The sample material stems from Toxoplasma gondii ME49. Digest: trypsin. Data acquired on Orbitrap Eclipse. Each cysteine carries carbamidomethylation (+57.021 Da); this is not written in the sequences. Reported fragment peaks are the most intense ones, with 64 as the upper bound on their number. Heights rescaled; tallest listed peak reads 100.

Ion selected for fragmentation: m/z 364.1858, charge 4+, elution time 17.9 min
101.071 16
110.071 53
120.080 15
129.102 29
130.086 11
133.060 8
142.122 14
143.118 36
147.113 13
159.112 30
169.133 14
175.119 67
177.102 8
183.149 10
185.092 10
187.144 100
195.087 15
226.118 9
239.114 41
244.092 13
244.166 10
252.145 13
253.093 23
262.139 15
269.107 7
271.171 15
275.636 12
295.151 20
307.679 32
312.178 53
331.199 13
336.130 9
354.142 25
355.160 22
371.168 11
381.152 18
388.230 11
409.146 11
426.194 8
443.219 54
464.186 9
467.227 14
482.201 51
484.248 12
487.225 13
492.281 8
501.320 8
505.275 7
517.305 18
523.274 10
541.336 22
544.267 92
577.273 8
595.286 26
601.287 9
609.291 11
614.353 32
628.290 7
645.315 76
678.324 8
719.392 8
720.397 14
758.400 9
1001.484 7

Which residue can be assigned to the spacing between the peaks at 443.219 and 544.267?
Gap: 101.048 | Match: threonine (T) | Residue mass: 101.048

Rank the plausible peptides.
1) TLTHDQITTMHR - very high, 99%

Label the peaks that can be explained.
175.119 = y1+; 312.178 = y2+; 443.219 = y3+; 544.267 = y4+; 645.315 = y5+; 758.400 = y6+; 1001.484 = y8+; 295.151 = y2-NH3+; 426.194 = y3-NH3+; 628.290 = y5-NH3+; 275.636 = b5-H2O++; 678.324 = b6-H2O+; 187.144 = a2+; 239.114 = int. TH; 244.092 = int. DQ; 253.093 = int. HD; 269.107 = int. MH; 336.130 = int. THD-H2O; 354.142 = int. THD; 381.152 = int. HDQ; 467.227 = int. LTHD; 482.201 = int. THDQ; 101.071 = immonium Q; 110.071 = immonium H